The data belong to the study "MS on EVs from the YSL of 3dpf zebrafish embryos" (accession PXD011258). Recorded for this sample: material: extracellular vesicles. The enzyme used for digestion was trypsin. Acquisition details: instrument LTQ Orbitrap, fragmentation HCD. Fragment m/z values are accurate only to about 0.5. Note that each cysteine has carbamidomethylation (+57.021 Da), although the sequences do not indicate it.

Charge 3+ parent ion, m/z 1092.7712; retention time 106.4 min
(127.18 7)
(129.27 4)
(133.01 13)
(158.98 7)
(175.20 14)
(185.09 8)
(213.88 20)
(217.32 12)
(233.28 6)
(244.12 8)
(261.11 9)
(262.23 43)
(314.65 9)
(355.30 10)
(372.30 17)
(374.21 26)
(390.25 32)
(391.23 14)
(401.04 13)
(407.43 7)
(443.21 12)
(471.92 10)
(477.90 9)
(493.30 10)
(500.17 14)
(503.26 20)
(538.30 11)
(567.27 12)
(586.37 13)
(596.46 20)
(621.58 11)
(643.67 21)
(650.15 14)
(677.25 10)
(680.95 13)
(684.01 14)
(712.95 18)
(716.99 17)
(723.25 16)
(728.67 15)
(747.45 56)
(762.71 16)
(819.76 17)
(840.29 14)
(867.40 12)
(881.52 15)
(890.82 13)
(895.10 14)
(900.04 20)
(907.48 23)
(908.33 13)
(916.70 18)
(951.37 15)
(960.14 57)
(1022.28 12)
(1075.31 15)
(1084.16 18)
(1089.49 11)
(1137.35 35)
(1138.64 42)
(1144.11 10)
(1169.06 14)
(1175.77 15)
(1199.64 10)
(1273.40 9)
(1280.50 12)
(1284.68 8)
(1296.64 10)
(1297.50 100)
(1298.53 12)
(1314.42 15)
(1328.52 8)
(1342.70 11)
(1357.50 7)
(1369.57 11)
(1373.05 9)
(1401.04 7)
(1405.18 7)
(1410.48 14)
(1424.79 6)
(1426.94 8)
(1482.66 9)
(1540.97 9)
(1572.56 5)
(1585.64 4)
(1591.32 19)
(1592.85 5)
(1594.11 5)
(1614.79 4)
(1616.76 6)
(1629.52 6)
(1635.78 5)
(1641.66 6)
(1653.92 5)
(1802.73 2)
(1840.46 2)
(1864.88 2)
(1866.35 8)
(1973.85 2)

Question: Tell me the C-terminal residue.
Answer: R = arginine.

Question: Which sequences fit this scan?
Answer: MELFEGCNYTGQCM[Oxidation]ELCDDCPFLQSR, 0.99

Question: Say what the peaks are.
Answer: 1297.50 -> y10, 747.45 -> y6, 262.23 -> y2, 1137.35 -> y9, 390.25 -> y3, 374.21 -> b3, 907.48 -> y7, 503.26 -> y4 or b4-H2O, 372.30 -> y3-H2O, 1314.42 -> y21++ or b21++, 175.20 -> y1, 908.33 -> y7 13C, 1280.50 -> y10-NH3, 867.40 -> b7, 1298.53 -> y10 13C, 1369.57 -> y22-H2O++, 493.30 -> a4, 261.11 -> b2, 244.12 -> y2-H2O or b2-NH3, 1572.56 -> b13-H2O